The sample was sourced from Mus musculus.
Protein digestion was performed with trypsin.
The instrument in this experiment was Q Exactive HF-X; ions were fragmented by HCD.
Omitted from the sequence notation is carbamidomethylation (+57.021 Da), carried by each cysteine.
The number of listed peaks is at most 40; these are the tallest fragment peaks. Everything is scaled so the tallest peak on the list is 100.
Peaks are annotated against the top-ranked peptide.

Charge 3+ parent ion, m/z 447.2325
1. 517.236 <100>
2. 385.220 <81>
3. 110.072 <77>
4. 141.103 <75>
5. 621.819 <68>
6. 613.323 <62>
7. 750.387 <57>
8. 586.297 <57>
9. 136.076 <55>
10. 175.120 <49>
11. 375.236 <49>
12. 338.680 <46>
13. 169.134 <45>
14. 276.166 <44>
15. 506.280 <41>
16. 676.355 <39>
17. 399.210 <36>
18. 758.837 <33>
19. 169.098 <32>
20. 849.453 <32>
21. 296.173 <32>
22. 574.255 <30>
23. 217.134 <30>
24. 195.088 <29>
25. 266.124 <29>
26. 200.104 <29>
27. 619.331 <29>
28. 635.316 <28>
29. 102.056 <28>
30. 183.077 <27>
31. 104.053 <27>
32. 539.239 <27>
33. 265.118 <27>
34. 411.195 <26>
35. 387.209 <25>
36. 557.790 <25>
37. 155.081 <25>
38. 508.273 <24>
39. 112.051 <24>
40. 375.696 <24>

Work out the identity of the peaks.
175.120 (y1) | 613.323 (y5) | 750.387 (y6) | 375.696 (y6^2+) | 849.453 (y7) | 557.790 (y9^2+) | 586.297 (y10^2+) | 621.819 (y11^2+) | 169.098 (b2) | 141.103 (a2) | 266.124 (internal AGH) | 104.053 (Imm-M) | 110.072 (Imm-H)

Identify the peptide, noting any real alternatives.
1. PAGHQVHGHMLR, 0.99